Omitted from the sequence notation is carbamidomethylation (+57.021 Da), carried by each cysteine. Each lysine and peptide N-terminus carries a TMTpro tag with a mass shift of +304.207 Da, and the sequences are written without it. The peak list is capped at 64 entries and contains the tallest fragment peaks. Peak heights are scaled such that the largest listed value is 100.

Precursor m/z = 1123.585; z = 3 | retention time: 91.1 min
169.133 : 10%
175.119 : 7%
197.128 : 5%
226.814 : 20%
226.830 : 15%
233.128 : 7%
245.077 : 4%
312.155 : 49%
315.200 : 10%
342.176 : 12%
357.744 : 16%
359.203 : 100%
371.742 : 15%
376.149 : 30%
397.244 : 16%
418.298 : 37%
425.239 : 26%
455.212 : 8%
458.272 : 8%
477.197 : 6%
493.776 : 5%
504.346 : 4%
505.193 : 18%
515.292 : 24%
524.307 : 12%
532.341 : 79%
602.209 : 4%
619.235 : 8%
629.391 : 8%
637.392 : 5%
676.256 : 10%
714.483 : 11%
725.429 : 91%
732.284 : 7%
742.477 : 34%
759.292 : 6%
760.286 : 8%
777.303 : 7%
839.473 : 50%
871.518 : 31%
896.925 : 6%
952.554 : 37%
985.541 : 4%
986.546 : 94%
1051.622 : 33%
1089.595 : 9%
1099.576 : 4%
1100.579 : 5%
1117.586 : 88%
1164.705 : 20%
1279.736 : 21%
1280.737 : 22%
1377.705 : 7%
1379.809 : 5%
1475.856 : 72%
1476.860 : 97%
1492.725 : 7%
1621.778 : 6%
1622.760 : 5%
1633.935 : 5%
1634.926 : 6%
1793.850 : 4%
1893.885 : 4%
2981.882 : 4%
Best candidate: INPIEDMPYDENGTPVDIVLNPLGVPSR (0.99)
Monoisotopic mass: 3367.7294 Da
Intensity explained: 88%
Bond coverage: 22 of 27
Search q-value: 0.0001
Observed mass: 3367.733 Da
Peak assignments:
169.133 : 10% "int(PV-CO)"
175.119 : 7% "y(1)"
197.128 : 5% "int(PV)"
226.814 : 20% "?"
226.830 : 15% "?"
233.128 : 7% "?"
245.077 : 4% "int(ED)"
312.155 : 49% "int(PVD)"
315.200 : 10% "?"
342.176 : 12% "y(3)-NH3"
357.744 : 16% "?"
359.203 : 100% "y(3)"
371.742 : 15% "?"
376.149 : 30% "int(PYD)"
397.244 : 16% "?"
418.298 : 37% "b(1)"
425.239 : 26% "int(PVDI)"
455.212 : 8% "int(PIED)"
458.272 : 8% "y(4)"
477.197 : 6% "?"
493.776 : 5% "?"
504.346 : 4% "a(2)"
505.193 : 18% "int(PYDE)"
515.292 : 24% "y(5)"
524.307 : 12% "int(PVDIV)"
532.341 : 79% "b(2)"
602.209 : 4% "?"
619.235 : 8% "int(PYDEN)"
629.391 : 8% "b(3)"
637.392 : 5% "int(PVDIVL)"
676.256 : 10% "int(PYDENG)"
714.483 : 11% "a(4)"
725.429 : 91% "y(7)"
732.284 : 7% "?"
742.477 : 34% "b(4)"
759.292 : 6% "?"
760.286 : 8% "?"
777.303 : 7% "?"
839.473 : 50% "y(8)"
871.518 : 31% "b(5)"
896.925 : 6% "?"
952.554 : 37% "y(9)"
985.541 : 4% "?"
986.546 : 94% "b(6)"
1051.622 : 33% "y(10)"
1089.595 : 9% "a(7)"
1099.576 : 4% "b(7)-H2O"
1100.579 : 5% "b(7)-H2O 13C"
1117.586 : 88% "b(7)"
1164.705 : 20% "y(11)"
1279.736 : 21% "y(12)"
1280.737 : 22% "y(12) 13C"
1377.705 : 7% "b(9)"
1379.809 : 5% "?"
1475.856 : 72% "y(14)"
1476.860 : 97% "y(14) 13C"
1492.725 : 7% "b(10)"
1621.778 : 6% "b(11)"
1622.760 : 5% "?"
1633.935 : 5% "y(16)"
1634.926 : 6% "y(16) 13C"
1793.850 : 4% "?"
1893.885 : 4% "b(14)"
2981.882 : 4% "?"

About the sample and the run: Peptides were produced with trypsin as the protease. Source instrument: Orbitrap Fusion Lumos.